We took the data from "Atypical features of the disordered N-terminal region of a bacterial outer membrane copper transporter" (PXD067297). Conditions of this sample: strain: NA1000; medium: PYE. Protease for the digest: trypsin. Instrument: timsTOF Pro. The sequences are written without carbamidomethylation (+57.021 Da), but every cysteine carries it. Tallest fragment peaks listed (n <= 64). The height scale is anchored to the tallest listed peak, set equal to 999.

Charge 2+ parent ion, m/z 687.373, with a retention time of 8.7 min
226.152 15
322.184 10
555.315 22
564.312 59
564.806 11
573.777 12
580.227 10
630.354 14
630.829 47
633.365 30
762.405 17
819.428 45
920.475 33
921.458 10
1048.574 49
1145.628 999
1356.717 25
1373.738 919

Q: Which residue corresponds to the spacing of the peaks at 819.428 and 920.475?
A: Between the peaks lies a gap of 101.047, matching threonine (T), for which the residue mass is 101.048.

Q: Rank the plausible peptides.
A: IDPKTGETTQKR
Reliability: 99%

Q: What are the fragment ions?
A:
- 226.152: internal PK
- 555.315: b5
- 564.312: y10-18^2
- 564.806: y10-17^2
- 630.829: y11^2
- 633.365: y5
- 762.405: y6
- 819.428: y7
- 920.475: y8
- 1048.574: y9
- 1145.628: y10
- 1373.738: prec

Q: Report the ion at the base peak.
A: The m/z 1145.628 peak is y10, meaning the last 10 residues (PKTGETTQKR), charge 1+.

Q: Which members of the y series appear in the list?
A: y5, y6, y7, y8, y9, y10 and y11.